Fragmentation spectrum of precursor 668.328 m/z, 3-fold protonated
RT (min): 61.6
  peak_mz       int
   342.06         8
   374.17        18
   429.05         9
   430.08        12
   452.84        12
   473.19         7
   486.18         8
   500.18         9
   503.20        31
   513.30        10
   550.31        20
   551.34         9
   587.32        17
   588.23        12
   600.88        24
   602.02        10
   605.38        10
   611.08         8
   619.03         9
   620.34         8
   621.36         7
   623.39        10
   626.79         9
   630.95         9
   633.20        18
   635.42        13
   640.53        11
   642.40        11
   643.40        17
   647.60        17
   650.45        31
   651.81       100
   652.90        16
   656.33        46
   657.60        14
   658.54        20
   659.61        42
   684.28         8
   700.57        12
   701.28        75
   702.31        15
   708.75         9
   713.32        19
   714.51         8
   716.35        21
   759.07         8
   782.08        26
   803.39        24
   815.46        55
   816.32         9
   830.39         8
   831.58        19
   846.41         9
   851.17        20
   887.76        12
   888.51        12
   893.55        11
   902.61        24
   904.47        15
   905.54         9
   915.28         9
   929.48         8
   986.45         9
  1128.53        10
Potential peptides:
1. AQDC(+57.02)LLPMGITSENVAQR (99%)
Modifications: carbamidomethylation on C4
Calculated mass: 2001.9612 Da
Bonds covered: 11 of 17
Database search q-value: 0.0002
Precursor neutral mass: 2001.962 Da
Stretches of unproven order: A1-Q2, D3-L6, P7-M8, Q17-R18
Labelled peaks: 374.17 -> y3+; 452.84 -> y8++; 473.19 -> y4+; 550.31 -> b10++; 587.32 -> y5+; 600.88 -> b11++; 635.42 -> b12-H2O++; 651.81 -> y12++; 684.28 -> b6-NH3+; 701.28 -> b6+; 702.31 -> b6+ isotope; 708.75 -> b13++ or y13++; 716.35 -> y6+; 803.39 -> y7+; 815.46 -> b15++; 851.17 -> b16++; 902.61 -> y16++; 904.47 -> y8+; 905.54 -> y8+ isotope; 929.48 -> b8+; 986.45 -> b9+

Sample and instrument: Proteins were cut into peptides with trypsin. Fragmentation method: CID. Fragment tolerance: 0.5 m/z.